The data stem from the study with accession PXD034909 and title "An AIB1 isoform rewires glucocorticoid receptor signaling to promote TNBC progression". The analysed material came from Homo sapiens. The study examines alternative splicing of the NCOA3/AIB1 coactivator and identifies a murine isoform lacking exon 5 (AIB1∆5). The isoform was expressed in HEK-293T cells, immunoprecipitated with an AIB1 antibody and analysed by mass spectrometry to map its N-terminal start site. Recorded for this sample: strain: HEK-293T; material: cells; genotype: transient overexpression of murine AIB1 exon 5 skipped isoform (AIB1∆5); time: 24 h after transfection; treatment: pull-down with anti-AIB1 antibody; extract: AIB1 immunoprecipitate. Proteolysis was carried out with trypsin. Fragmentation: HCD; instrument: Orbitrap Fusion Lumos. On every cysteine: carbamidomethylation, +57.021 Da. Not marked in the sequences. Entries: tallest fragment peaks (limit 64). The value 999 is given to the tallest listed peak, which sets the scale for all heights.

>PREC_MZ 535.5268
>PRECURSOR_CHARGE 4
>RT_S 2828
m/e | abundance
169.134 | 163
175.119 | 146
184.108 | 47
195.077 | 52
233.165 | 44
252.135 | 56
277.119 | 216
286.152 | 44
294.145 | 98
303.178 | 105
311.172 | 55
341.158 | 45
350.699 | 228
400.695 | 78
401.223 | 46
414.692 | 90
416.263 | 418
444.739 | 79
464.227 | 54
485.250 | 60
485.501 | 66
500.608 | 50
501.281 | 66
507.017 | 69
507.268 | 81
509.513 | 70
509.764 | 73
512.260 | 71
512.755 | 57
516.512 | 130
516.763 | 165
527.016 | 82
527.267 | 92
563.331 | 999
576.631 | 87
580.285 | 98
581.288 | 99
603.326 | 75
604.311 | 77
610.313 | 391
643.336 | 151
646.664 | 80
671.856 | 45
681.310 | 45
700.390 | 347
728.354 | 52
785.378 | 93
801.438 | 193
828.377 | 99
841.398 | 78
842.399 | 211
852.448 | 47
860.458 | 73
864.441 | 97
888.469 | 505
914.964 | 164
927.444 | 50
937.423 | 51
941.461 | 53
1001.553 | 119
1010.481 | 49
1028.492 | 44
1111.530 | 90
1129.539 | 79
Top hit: unassigned
Observed mass: 2138.078 Da